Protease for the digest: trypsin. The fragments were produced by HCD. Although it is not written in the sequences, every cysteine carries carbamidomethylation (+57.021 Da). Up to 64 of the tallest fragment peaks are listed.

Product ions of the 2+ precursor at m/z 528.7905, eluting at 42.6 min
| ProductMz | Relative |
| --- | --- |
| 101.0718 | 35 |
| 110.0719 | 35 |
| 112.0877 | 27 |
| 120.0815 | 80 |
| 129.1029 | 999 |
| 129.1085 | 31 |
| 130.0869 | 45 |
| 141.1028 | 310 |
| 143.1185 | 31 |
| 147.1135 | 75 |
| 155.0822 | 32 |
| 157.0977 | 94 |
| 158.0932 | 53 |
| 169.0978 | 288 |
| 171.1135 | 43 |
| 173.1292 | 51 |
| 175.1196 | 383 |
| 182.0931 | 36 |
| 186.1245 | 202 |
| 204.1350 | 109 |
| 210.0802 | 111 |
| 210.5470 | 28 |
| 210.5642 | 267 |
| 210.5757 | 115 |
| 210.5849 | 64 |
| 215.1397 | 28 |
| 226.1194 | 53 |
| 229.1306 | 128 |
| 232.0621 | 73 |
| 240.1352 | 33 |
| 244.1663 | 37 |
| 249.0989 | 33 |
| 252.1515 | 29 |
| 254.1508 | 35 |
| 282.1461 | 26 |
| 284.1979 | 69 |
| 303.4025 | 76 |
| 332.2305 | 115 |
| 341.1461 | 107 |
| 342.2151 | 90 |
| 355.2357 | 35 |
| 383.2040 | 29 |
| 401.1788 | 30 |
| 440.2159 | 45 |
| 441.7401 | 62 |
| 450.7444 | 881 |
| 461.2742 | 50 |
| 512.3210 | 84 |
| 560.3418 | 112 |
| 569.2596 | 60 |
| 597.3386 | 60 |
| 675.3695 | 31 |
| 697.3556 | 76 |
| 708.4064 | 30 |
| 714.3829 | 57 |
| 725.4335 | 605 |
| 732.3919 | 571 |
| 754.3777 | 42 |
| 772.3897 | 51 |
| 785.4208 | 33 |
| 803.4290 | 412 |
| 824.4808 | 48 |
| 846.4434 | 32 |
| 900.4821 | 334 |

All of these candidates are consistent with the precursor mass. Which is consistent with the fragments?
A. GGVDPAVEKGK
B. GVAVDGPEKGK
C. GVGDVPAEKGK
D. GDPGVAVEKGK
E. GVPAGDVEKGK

Choice E, GVPAGDVEKGK. Matching the b and y ions to the spectrum gives 5 for A, 7 for B, 7 for C, 5 for D and 12 for E.

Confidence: 0.99
Fragment annotation: 129.10 = a2; 130.09 = y1-17; 141.10 = internal PA-28; 147.11 = y1; 157.10 = b2; 169.10 = internal PA; 186.12 = y2-18; 204.14 = y2; 226.12 = internal PAG; 254.15 = b3; 332.23 = y3; 341.15 = internal PAGD; 440.22 = internal PAGDV; 441.74 = y9-18^2; 450.74 = y9^2; 461.27 = y4; 560.34 = y5; 569.26 = internal PAGDVE; 675.37 = y6; 714.38 = y7-18; 732.39 = y7; 785.42 = y8-18; 803.43 = y8; 900.48 = y9